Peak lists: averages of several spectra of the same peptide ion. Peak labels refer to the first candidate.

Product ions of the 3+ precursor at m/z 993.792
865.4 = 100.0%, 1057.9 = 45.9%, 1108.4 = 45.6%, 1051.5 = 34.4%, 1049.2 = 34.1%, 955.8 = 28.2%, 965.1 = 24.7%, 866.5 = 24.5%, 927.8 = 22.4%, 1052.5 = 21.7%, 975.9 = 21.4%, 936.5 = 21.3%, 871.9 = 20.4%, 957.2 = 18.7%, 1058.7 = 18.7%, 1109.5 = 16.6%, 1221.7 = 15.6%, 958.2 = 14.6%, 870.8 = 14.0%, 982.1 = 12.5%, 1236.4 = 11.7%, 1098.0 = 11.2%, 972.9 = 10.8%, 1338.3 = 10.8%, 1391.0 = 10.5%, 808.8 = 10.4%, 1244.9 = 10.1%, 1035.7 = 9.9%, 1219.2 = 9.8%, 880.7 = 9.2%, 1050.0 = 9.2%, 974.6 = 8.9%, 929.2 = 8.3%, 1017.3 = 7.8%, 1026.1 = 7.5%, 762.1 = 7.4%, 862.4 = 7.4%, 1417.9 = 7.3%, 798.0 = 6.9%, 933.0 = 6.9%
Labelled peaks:
865.4,y(8)
1051.5,y(9) +W
1108.4,y(10) +G
1221.7,y(11) +L
1219.2,y(23)++
1391.0,y(26)++ +IDD
936.5,b(18)++
965.1,b(19)++ +G
1338.3,b(25)++
762.1,b(15)-H2O++
1057.9,b(20)++ or y(20)++
866.5,y(8) M+1
1052.5,y(9) M+1
1109.5,y(10) M+1
Likeliest peptide: QAIDDDAHQTGGM(+15.99)LAAM(+15.99)LGWPQFTSASK
ID confidence: very likely
Molecular formula: C127H195N35O44S2
Intensity explained: 53%
Bond coverage: 7 of 27
Source protein: Probable electron transfer flavoprotein subunit beta (SPAC1805.02c, Q9UTH2)
Stretches of unproven order: Q1-A2, I3-D5, D6-M17, P21-S25, A26-K28

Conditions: Taxonomy: Schizosaccharomyces pombe. Fragmentation by CID. Low-resolution MS/MS; allow 0.5 m/z on fragment masses.